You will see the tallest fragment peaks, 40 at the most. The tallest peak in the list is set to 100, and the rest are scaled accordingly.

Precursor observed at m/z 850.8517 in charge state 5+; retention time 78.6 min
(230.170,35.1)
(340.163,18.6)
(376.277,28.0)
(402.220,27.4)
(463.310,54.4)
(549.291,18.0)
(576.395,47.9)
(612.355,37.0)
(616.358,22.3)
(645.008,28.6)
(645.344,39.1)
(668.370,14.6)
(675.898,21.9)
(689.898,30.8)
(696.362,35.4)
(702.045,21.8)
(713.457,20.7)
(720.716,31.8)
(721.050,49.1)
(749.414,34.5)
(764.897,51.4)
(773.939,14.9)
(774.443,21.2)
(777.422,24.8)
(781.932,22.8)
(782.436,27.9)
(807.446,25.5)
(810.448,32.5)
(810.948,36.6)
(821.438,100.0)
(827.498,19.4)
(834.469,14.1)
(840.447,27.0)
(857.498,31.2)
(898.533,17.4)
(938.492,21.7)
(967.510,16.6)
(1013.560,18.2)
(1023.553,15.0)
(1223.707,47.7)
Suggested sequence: (+229.16)-GDFFPPERPQQLPHGLGGIGMGLGPGGQPIDANHLSK(+229.16)
Assignment confidence: 99%
Other possibilities: n/a
Mods: a TMT 6/10/11-plex tag on the N-terminus and a TMT 6/10/11-plex tag on K37; Formula: C185[13C]8H299N51[15N]2O53S; Monoisotopic mass: 4249.2261 Da; Mass error: -0.9 ppm; Matched intensity: 75%; Source protein: Heterogeneous nuclear ribonucleoprotein M (Hnrnpm, Q9D0E1); Order not fixed by the main ion series: G1-D2, P5-Q11, P13-H14, I19-G20, M21-L23, P25-Q28, P29-I30
What each peak is: {"cleaved tag": 230.170, "int PGGQ": 340.163, "y1": 376.277, "b2": 402.220, "y2": 463.310, "b3": 549.291, "y3": 576.395, "y9++": 612.355, "b15+++": 645.008, "b15+++ iso1": 645.344, "b4": 696.362, "y4": 713.457, "b18+++": 720.716, "b18+++ iso1": 721.050, "b11++": 764.897, "b20+++": 777.422, "y13++": 781.932, "y13++ iso1": 782.436, "y14++": 810.448, "y14++ iso1": 810.948, "b12++": 821.438, "y5": 827.498, "y6": 898.533, "b14++": 938.492, "y7": 1013.560, "b16++": 1023.553, "y9": 1223.707}

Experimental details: Species in the dataset: Homo sapiens and Mus musculus. The sample: method: TMT isobaric labelling, high pH reversed-phase fractionation, nanoLC-MS/MS DDA; fraction: fraction 3. The protein sample was treated with trypsin for digestion. Fragmentation used: HCD.